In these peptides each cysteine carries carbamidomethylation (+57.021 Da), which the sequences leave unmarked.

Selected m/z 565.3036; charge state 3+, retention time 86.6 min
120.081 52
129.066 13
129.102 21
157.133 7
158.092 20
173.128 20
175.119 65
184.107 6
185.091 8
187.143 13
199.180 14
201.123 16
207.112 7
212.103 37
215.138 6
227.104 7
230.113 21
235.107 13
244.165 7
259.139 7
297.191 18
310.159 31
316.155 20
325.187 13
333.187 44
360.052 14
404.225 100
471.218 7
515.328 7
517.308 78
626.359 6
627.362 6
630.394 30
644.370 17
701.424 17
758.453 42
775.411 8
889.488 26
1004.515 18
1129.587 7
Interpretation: GATIFALDM[Oxidation]GALLAGTR
Conf.: 99%
PTMs: oxidation on M9; Formula: C74H124N20O23S; Error: +1.2 ppm; Cleavages seen: 9 of 16
Peak identities:
120.081,imm(F)
129.066,b2
158.092,y1-NH3
175.119,y1
187.143,internal TI-CO
212.103,b3-H2O
215.138,internal TI
230.113,b3
259.139,y2-NH3
325.187,b4-H2O
333.187,y3
404.225,y4
517.308,y5
630.394,y6
701.424,y7
758.453,y8

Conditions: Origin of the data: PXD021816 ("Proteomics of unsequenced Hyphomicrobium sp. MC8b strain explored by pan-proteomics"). The sample under study is from Hyphomicrobium sp. MC8b. Digestion protease: trypsin. Mass spectrometer used: Q Exactive HF.